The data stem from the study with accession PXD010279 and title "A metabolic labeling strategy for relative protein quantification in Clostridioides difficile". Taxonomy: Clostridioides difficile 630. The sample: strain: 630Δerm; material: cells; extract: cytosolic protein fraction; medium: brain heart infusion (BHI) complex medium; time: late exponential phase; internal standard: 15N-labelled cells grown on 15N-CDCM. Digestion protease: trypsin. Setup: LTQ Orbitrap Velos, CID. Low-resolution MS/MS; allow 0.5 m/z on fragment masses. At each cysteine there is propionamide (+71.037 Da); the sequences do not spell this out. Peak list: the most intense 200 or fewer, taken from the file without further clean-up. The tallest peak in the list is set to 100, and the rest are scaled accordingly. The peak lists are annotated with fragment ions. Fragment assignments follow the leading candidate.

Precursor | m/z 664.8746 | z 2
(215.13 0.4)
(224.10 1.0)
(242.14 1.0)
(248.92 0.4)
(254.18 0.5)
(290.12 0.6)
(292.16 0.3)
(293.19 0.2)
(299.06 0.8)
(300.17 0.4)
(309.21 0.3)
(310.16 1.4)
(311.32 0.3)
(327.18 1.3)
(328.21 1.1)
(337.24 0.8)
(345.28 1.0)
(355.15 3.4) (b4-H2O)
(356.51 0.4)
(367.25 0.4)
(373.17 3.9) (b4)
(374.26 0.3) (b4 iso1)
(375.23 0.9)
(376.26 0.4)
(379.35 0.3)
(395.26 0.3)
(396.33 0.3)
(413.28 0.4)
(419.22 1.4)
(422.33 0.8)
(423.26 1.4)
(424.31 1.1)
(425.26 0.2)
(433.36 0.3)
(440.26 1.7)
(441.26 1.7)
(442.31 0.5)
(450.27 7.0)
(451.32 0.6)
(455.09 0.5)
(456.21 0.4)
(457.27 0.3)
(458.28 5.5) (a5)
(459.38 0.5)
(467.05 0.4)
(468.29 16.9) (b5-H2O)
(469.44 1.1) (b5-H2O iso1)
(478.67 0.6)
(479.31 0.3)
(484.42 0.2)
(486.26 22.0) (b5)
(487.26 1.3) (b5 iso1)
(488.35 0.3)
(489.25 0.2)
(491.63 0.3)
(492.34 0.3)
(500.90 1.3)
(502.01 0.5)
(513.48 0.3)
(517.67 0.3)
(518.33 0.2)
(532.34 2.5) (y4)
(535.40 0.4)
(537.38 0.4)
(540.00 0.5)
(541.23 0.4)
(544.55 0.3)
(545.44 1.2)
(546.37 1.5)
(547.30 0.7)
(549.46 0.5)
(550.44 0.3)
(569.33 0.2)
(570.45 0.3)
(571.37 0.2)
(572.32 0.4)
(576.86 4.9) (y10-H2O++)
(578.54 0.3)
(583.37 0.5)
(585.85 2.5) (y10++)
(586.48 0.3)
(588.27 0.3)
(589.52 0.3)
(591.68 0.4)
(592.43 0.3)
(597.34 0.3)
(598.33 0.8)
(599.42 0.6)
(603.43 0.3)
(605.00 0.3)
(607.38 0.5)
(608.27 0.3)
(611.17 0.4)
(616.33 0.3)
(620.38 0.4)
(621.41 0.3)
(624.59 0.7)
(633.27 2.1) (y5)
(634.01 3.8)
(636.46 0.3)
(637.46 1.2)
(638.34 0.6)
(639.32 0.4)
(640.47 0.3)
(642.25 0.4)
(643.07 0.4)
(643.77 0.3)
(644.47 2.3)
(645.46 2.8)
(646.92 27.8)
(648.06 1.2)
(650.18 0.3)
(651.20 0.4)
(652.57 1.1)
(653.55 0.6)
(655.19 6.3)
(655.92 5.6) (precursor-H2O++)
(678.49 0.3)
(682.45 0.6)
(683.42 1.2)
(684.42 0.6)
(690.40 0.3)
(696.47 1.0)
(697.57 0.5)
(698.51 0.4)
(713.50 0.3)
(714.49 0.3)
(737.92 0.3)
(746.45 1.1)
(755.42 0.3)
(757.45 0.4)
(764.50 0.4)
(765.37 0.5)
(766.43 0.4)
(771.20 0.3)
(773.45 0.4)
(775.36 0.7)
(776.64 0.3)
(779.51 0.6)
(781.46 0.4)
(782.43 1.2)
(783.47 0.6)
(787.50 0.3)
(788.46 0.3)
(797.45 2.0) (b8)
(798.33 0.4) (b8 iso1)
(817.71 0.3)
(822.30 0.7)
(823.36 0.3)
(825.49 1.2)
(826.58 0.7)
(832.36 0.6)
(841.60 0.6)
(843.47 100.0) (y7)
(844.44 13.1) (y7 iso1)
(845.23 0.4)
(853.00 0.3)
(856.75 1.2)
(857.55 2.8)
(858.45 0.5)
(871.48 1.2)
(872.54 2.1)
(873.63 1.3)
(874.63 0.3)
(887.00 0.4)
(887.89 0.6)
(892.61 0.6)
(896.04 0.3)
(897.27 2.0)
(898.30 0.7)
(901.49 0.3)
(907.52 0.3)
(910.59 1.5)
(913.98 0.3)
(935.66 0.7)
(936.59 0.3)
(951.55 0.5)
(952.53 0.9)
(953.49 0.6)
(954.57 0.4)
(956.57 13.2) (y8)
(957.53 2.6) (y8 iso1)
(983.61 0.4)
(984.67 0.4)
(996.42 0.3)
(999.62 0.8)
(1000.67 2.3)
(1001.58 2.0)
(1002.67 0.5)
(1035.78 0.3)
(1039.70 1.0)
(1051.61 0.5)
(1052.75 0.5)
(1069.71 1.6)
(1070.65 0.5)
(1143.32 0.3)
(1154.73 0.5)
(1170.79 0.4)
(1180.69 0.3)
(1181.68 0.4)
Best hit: GTTLLPLTLEDR, 0.99
Mods: none
Monoisotopic mass: 1327.7347 Da
Organism: Clostridioides difficile
Order not shown by the fragments: G1-T2, T3-L4, P6-L7, L9-R12